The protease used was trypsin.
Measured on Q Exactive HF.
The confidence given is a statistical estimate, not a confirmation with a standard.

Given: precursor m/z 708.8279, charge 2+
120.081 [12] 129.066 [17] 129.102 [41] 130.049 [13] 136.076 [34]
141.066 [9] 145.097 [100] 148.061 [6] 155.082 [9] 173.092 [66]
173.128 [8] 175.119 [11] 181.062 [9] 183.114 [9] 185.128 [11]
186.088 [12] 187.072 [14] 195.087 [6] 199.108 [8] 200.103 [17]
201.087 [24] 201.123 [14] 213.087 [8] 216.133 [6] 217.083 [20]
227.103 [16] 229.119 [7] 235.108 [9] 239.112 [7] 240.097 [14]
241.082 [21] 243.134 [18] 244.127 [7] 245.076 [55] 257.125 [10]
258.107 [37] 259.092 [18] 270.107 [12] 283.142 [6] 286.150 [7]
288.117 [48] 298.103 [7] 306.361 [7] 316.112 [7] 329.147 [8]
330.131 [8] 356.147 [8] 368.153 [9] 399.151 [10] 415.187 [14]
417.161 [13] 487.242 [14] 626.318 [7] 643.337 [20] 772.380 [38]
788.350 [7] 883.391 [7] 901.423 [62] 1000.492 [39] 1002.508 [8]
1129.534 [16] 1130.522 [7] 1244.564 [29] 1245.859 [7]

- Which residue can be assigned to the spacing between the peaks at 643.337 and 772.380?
  Measured gap 129.043 versus residue mass 129.043: a match to glutamate (E).

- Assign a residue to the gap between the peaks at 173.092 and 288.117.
  The separation is 115.025, consistent with aspartate (D) at residue mass 115.027.

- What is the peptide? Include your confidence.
  TADEVEERPEEL (prob. 99%)

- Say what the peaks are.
  487.242 -> y4; 643.337 -> y5; 772.380 -> y6; 901.423 -> y7; 1000.492 -> y8; 1129.534 -> y9; 1244.564 -> y10; 173.092 -> b2; 288.117 -> b3; 417.161 -> b4; 243.134 -> y2-H2O; 626.318 -> y5-NH3; 155.082 -> b2-H2O; 270.107 -> b3-H2O; 399.151 -> b4-H2O; 145.097 -> a2; 187.072 -> int AD; 199.108 -> int PE-CO; 201.123 -> int EV-CO; 217.083 -> int DE-CO; 227.103 -> int PE; 229.119 -> int EV; 241.082 -> int EE-H2O; 245.076 -> int DE; 259.092 -> int EE; 286.150 -> int ER; 298.103 -> int ADE-H2O; 316.112 -> int ADE